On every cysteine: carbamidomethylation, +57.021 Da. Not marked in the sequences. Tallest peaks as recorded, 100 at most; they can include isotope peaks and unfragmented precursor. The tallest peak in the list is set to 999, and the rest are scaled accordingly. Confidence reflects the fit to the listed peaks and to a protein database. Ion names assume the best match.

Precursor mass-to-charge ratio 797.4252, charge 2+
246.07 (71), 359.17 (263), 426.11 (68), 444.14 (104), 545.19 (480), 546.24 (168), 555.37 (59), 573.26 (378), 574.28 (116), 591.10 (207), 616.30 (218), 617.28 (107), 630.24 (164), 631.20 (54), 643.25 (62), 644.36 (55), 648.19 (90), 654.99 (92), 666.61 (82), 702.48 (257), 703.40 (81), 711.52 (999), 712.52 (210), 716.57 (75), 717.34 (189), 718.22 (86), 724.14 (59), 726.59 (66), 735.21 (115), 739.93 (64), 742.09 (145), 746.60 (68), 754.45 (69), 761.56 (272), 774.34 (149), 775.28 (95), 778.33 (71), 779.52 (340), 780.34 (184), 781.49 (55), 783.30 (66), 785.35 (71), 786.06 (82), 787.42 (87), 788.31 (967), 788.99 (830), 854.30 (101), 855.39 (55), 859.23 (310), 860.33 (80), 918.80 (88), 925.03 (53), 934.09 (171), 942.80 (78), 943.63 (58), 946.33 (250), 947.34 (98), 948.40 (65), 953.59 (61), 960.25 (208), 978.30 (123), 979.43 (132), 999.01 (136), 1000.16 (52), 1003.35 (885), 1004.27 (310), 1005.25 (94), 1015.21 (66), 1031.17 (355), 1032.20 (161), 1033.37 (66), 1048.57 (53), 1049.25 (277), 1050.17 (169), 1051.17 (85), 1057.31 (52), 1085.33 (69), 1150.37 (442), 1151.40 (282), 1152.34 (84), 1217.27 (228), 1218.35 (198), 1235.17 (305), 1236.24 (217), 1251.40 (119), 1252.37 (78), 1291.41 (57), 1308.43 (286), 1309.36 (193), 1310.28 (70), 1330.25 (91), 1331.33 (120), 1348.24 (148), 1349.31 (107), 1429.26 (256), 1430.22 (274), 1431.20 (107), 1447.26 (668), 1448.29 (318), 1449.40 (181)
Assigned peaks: 246.07 -> y(2) +VK; 359.17 -> y(3) +L; 545.19 -> y(4) +W; 616.30 -> y(5) +A; 859.23 -> y(7) +GW; 946.33 -> y(8) +S; 1003.35 -> y(9) +G; 1150.37 -> y(10) +F; 1251.40 -> y(11) +T; 1308.43 -> y(12) +G; 711.52 -> y(13)²⁺ +I; 746.60 -> y(14)²⁺ +A; 444.14 -> b(5); 591.10 -> b(6) +F; 648.19 -> b(7) +G; 735.21 -> b(8) +S; 978.30 -> b(10) +GW; 1049.25 -> b(11) +A; 785.35 -> y(6)-NH3; 1291.41 -> y(12)-NH3; 426.11 -> b(5)-H2O; 960.25 -> b(10)-H2O; 1217.27 -> b(12)-H2O; 788.31 -> parent-H2O²⁺; 546.24 -> y(4) iso1; 617.28 -> y(5) iso1; 860.33 -> y(7) iso1; 947.34 -> y(8) iso1; 1004.27 -> y(9) iso1; 1050.17 -> b(11) iso1; 1151.40 -> y(10) iso1; 1218.35 -> b(12)-H2O iso1; 1252.37 -> y(11) iso1; 1309.36 -> y(12) iso1
Candidate sequences: {"TAIGTFGSGWAWLVK": "99%"}
Formula: C77H112N18O19; Precursor error: +0.5 ppm; Protein: Superoxide dismutase (sodB, A0A1C0XE69); Observed mass: 1592.836 Da; Stretches of unproven order: G9-W10, V14-K15

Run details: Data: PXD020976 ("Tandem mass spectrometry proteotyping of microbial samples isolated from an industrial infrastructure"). Cell pellets lysed in LDS buffer with bead-beating, short SDS-PAGE migration, in-gel trypsin digestion, nanoLC C18 gradient, LTQ-Orbitrap XL MS/MS. Digestion of the proteins employed trypsin. Fragment masses are of low resolution, good to about 0.5 m/z.